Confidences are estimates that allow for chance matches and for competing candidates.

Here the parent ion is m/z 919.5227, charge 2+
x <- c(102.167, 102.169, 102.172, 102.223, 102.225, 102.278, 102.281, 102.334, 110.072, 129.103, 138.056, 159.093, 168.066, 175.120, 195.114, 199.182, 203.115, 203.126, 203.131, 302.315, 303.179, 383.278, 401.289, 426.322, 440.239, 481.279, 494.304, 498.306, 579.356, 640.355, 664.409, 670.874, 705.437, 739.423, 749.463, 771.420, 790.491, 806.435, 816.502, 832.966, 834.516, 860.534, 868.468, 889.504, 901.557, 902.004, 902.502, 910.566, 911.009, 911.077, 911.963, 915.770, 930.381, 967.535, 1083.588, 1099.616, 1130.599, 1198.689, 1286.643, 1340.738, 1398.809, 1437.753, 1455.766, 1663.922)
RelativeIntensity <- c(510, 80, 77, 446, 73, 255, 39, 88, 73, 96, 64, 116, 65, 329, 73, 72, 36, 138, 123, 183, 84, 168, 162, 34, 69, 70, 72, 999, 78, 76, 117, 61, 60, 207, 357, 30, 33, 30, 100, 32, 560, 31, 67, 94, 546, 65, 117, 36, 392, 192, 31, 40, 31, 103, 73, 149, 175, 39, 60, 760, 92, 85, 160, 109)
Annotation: 175.120: y(1) +R | 303.179: y(2) +Q | 440.239: y(3) +H | 640.355: y(5) +SI | 739.423: y(6) +V | 868.468: y(7) +E | 967.535: y(8) +V | 1130.599: y(9) +Y | 1340.738: y(11) +PI | 670.874: y(11)²⁺ | 1455.766: y(12) +D | 806.435: y(13)²⁺ +R | 383.278: b(3) +LLR | 498.306: b(4) +D | 1099.616: b(9) | 1198.689: b(10) +V | 1398.809: b(12) +SI | 1663.922: b(14) +HQ | 1437.753: y(12)-H2O | 481.279: b(4)-NH3 | 199.182: a(2) | 911.009: parent-NH3²⁺ | 110.072: immonium H
Candidate: LLRDPIYVEVSIHQR
Posterior probability: 0.99
Modified residues: none | Monoisotopic mass: 1837.0210 Da | Precursor error: +5.3 ppm | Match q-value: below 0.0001 | Source protein: Zona pellucida sperm-binding protein 4 (ZP4, Q9BH11) | Residues: 341-355 | Precursor neutral mass: 1837.031 Da | Order not fixed by the main ion series: P5-I6, S11-I12

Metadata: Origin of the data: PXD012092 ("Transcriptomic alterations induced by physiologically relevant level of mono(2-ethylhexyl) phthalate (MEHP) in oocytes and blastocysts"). Sample organism: Bos taurus. Sample conditions: material: in vitro matured oocytes (pool of 200). The proteins were cleaved with trypsin. Spectrometer: Q Exactive.